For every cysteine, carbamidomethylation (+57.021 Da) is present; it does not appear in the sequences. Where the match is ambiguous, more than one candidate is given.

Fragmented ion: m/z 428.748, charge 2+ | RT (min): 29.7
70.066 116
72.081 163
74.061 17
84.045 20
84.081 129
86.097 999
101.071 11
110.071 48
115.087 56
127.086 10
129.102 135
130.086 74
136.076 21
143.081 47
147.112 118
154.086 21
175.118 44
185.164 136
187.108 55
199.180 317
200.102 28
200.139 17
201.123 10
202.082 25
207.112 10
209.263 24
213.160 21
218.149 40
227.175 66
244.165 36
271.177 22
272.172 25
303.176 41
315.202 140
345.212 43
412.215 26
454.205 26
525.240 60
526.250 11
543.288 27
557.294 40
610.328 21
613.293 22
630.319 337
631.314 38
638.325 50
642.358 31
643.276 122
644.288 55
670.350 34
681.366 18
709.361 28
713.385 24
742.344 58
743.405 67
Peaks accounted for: 147.11 = y1, 218.15 = y2, 315.20 = y3, 543.29 = y5, 630.32 = y6, 743.41 = y7, 227.18 = b2, 129.10 = y1-H2O, 130.09 = y1-NH3, 200.14 = y2-H2O, 201.12 = y2-NH3, 412.22 = y4-NH3, 613.29 = y6-NH3, 199.18 = a2, 202.08 = SN internal, 70.07 = imm P, 84.08 = imm K-NH3, 86.10 = imm L/I
Leading candidate: LLSNNPAK
Confidence: 99%
Modifications: none
Formula: C37H65N11O12
Matched intensity: 64%
Bond coverage: 6 of 7
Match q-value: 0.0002
Measured neutral mass: 855.481 Da

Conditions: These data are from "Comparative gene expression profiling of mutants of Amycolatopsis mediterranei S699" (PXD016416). In terms of species, the sample is from Amycolatopsis mediterranei S699. Protein digestion was performed with trypsin. What were the spectra measured on? Q Exactive.